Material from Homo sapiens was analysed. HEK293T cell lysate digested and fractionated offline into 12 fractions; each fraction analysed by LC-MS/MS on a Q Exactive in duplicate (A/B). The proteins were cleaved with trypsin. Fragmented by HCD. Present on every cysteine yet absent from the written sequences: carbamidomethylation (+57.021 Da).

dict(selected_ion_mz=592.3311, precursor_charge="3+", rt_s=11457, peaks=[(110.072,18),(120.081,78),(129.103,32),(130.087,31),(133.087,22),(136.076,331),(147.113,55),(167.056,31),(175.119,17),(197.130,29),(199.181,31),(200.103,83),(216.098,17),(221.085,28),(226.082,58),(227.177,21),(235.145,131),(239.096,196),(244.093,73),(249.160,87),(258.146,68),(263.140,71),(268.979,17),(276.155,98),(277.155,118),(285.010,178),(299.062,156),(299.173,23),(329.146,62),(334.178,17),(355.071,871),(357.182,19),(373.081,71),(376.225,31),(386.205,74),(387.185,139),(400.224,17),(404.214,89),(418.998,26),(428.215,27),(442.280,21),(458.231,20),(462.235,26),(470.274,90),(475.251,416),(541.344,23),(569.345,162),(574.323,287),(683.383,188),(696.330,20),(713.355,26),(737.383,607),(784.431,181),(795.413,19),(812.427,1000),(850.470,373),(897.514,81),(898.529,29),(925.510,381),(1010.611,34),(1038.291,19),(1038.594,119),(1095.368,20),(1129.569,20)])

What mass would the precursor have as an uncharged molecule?
In daltons, 1773.971, from (m/z − 1.00728) × 3.

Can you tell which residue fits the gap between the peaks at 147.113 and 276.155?
Observed 129.042, residue mass 129.043, matched to glutamate (E).

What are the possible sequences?
ARELVNEIIYVAQEK
Match confidence: 0.99

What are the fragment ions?
m/z 147.11: y1
m/z 276.16: y2
m/z 404.21: y3
m/z 475.25: y4
m/z 574.32: y5
m/z 737.38: y6
m/z 850.47: y7
m/z 470.27: b4
m/z 569.35: b5
m/z 683.38: b6
m/z 812.43: b7
m/z 925.51: b8
m/z 1038.59: b9
m/z 129.10: y1-18
m/z 130.09: y1-17
m/z 258.15: y2-18
m/z 386.21: y3-18
m/z 387.19: y3-17
m/z 442.28: a4
m/z 541.34: a5
m/z 784.43: a7
m/z 897.51: a8
m/z 199.18: internal-II-28
m/z 200.10: internal-AQ
m/z 216.10: internal-NE-28
m/z 226.08: internal-NE-18
m/z 227.18: internal-II
m/z 235.15: internal-YV-28
m/z 244.09: internal-NE
m/z 249.16: internal-IY-28
m/z 263.14: internal-YV
m/z 277.16: internal-IY
m/z 299.17: internal-VAQ
m/z 329.15: internal-AQE
m/z 334.18: internal-YVA
m/z 376.23: internal-IYV
m/z 428.22: internal-VAQE
m/z 462.24: internal-YVAQ
m/z 136.08: imm Y

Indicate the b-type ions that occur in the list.
b4, b5, b6, b7, b8 and b9.

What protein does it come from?
Very large A-kinase anchor protein (CRYBG3, Q68DQ2), residues 1305 to 1319.

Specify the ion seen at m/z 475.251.
m/z 475.251 represents y4, namely the last 4 residues (AQEK), charge 1+.

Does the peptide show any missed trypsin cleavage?
The peptide has 1, after R2.